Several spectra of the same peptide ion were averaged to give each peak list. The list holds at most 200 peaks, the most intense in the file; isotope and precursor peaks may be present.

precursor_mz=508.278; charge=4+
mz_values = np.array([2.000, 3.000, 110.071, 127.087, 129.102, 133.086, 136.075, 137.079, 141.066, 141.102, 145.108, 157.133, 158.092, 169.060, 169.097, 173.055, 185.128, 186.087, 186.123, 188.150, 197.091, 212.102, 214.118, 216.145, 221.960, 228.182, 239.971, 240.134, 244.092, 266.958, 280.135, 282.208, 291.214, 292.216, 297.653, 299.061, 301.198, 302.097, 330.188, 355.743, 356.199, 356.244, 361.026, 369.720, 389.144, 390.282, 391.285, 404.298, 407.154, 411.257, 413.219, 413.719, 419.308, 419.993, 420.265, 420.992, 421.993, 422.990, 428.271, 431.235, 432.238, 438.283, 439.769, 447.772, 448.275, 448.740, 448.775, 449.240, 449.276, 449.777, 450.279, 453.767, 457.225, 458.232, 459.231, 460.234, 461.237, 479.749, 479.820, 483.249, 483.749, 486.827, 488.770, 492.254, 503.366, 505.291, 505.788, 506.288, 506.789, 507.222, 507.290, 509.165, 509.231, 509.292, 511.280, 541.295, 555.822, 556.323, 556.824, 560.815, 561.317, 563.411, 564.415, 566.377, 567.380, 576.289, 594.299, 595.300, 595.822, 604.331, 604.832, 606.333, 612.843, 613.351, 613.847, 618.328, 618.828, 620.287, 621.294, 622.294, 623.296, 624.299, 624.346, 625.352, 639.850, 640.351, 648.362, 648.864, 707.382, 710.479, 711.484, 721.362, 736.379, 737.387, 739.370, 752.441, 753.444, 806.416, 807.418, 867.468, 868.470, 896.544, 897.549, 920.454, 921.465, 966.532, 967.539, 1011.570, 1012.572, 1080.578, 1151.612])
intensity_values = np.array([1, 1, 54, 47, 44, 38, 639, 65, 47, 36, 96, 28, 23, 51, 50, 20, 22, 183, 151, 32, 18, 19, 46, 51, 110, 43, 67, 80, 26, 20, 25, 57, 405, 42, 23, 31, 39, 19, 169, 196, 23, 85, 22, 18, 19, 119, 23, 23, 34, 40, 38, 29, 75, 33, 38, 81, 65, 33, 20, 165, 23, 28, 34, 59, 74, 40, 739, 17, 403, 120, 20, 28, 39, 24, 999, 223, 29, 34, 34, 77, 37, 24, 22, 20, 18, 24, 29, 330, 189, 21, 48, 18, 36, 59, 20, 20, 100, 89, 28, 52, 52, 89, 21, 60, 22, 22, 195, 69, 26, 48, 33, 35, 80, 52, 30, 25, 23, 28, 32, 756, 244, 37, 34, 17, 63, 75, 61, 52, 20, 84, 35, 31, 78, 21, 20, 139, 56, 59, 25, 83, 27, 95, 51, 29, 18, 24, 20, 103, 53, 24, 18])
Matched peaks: 136.08 -> imm. Y, 137.08 -> imm. Y+i, 145.11 -> cleaved tag, 157.13 -> internal IA-CO, 158.09 -> internal AN-CO, 173.06 -> internal DG, 185.13 -> internal IA, 186.09 -> internal AN, 186.12 -> internal NV-CO, 188.15 -> a1, 214.12 -> internal NV, 216.15 -> b1, 244.09 -> internal NE, 282.21 -> y2^2, 291.21 -> y1, 292.22 -> y1+i, 302.10 -> internal DGE, 330.19 -> b2, 355.74 -> y3^2, 356.24 -> y3^2+i, 389.14 -> internal NEY-H2O, 407.15 -> internal NEY, 411.26 -> y4-H2O^2, 420.27 -> y4^2, 431.24 -> a3, 432.24 -> a3+i, 439.77 -> y5-H2O^2, 448.78 -> y5^2, 449.28 -> y5^2+i, 449.78 -> y5^2+2i, 450.28 -> y5^2+3i, 459.23 -> b3, 460.23 -> b3+i, 461.24 -> b3+2i, 506.29 -> y6^2, 506.79 -> y6^2+i, 507.29 -> y6^2+2i, 555.82 -> y7^2, 556.32 -> y7^2+i, 556.82 -> y7^2+2i, 563.41 -> y2, 564.42 -> y2+i, 594.30 -> a4, 595.30 -> a4+i, 604.33 -> y8-NH3^2, 604.83 -> y8-NH3^2+i, 606.33 -> internal GEFK[iTRAQ4plex], 612.84 -> y8^2, 613.35 -> y8^2+i, 613.85 -> y8^2+2i, 622.29 -> b4, 623.30 -> b4+i, 624.30 -> b4+2i, 639.85 -> y9-NH3^2, 640.35 -> y9-NH3^2+i, 648.36 -> y9^2, 648.86 -> y9^2+i, 710.48 -> y3, 711.48 -> y3+i, 806.42 -> b6, 807.42 -> b6+i, 896.54 -> y5, 897.55 -> y5+i, 920.45 -> b7, 921.47 -> b7+i, 1011.57 -> y6, 1012.57 -> y6+i
Shortlist:
#1 [iTRAQ4plex]-ANEYIANVDGEFK[iTRAQ4plex]K[iTRAQ4plex] [0.99]
Modified residues: an iTRAQ 4-plex tag on the N-terminus, an iTRAQ 4-plex tag on K13 and an iTRAQ 4-plex tag on K14; Intensity explained: 73%; Bonds covered: 13 of 13; Organism: Plasmodium falciparum

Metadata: The sample was obtained from Plasmodium falciparum. The experiment used HCD for fragmentation.